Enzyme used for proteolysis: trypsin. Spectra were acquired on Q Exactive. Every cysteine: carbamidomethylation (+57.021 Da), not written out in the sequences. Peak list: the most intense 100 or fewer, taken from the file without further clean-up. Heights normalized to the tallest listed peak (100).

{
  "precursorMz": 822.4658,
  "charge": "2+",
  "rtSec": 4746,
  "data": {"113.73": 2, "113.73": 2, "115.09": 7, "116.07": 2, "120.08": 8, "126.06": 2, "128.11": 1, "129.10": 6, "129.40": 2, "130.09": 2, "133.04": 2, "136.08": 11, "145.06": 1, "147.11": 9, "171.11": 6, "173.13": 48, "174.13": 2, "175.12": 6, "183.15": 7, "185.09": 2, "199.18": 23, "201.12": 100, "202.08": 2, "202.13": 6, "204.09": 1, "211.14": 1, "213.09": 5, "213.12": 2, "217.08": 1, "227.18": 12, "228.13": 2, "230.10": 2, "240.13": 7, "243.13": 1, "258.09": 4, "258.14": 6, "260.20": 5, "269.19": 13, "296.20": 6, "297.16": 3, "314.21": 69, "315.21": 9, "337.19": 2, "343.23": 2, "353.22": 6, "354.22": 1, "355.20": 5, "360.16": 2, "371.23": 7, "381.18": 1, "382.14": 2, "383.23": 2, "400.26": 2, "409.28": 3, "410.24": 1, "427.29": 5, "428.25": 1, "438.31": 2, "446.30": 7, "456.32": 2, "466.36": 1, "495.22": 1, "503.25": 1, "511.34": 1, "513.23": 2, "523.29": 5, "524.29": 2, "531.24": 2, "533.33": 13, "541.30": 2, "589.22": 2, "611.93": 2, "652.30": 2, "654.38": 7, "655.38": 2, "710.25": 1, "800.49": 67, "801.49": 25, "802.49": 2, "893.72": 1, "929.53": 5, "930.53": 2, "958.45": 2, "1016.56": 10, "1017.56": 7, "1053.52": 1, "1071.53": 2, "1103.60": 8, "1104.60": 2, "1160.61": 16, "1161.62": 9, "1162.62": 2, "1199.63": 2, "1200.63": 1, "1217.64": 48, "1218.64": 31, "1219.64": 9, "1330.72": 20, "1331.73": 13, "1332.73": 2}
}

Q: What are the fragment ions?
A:
147.11 y1+ +K
260.20 y2+ +I
446.30 y4+ +SV
533.33 y5+ +S
800.49 y8+ +PGL
929.53 y9+ +E
1016.56 y10+ +S
1103.60 y11+ +S
1160.61 y12+ +G
1217.64 y13+ +G
1330.72 y14+ +L
201.12 b2+ +SL
314.21 b3+ +I
427.29 b4+ +L
129.10 y1-H2O+
130.09 y1-NH3+
1199.63 y13-H2O+
296.20 b3-H2O+
409.28 b4-H2O+
173.13 a2+
145.06 internal GS
171.11 internal LG
199.18 internal LI-CO
202.08 internal GGS
217.08 internal SE
227.18 internal LI
228.13 internal LGG
240.13 internal GLS-H2O
258.14 internal GLS
355.20 internal PGLS
541.30 internal PGLSSV
174.13 a2+ 13C
202.13 b2+ 13C
315.21 b3+ 13C
801.49 y8+ 13C
802.49 y8+ 13C2
930.53 y9+ 13C
1017.56 y10+ 13C
1104.60 y11+ 13C
1161.62 y12+ 13C
1162.62 y12+ 13C2
1200.63 y13-H2O+ 13C
1218.64 y13+ 13C
1219.64 y13+ 13C2
1331.73 y14+ 13C
1332.73 y14+ 13C2

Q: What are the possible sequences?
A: SLILGGSSEPGLSSVIK
Match probability: 0.99

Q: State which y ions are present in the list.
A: y1, y2, y4, y5, y8, y9, y10, y11, y12, y13 and y14.

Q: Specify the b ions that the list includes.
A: b2, b3 and b4.

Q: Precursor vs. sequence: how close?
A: theoretical_mz=822.4644; error=+1.8 ppm.

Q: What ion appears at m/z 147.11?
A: Assignment for m/z 147.11: y1+, i.e. the last residue (K), charge 1+.